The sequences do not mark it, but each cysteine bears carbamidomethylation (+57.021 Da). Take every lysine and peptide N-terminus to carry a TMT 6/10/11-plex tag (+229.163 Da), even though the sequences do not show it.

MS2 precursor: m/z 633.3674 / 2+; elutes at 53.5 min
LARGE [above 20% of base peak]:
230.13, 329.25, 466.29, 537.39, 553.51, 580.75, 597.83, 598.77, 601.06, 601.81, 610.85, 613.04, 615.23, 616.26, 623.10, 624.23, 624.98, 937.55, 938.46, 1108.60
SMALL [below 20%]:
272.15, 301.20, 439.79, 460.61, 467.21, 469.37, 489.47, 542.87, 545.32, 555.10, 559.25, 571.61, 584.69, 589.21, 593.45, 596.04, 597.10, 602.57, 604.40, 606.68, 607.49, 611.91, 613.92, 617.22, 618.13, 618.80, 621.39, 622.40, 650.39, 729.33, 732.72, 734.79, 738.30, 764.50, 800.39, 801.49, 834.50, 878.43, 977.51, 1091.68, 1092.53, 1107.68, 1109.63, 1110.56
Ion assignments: 937.55 -> y8 | 624.23 -> precursor-H2O++ | 329.25 -> b1 | 466.29 -> b2 | 938.46 -> y8 M+1 | 537.39 -> b3 | 729.33 -> y6 | 800.39 -> y7 | 1091.68 -> b8 | 650.39 -> b4 | 467.21 -> b2 M+1 | 977.51 -> b7 | 301.20 -> a1 | 469.37 -> y8++ | 764.50 -> b5 | 878.43 -> b6 | 1092.53 -> b8 M+1 | 272.15 -> y2-NH3
Peptide candidates:
#1 VHALNNVNR, probability 0.99
Elemental formula: C51[13C]4H93N18[15N]O15 | Theoretical neutral mass: 1264.7203 Da | Precursor mass error: -0.0 ppm | Explained intensity: 28% | Backbone bonds with an ion: 8 of 8 | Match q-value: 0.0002 | Protein: Utrophin (UTRN, P46939) | Species: Homo sapiens | Observed mass: 1264.720 Da | Order not shown by the fragments: none

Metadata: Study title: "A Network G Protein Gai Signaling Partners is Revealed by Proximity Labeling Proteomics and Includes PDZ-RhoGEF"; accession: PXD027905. Sampled organism(s): Homo sapiens. Protein digestion was performed with trypsin. The fragmentation method was CID, and the measurements were made on Orbitrap Fusion. Fragment m/z values are accurate only to about 0.5.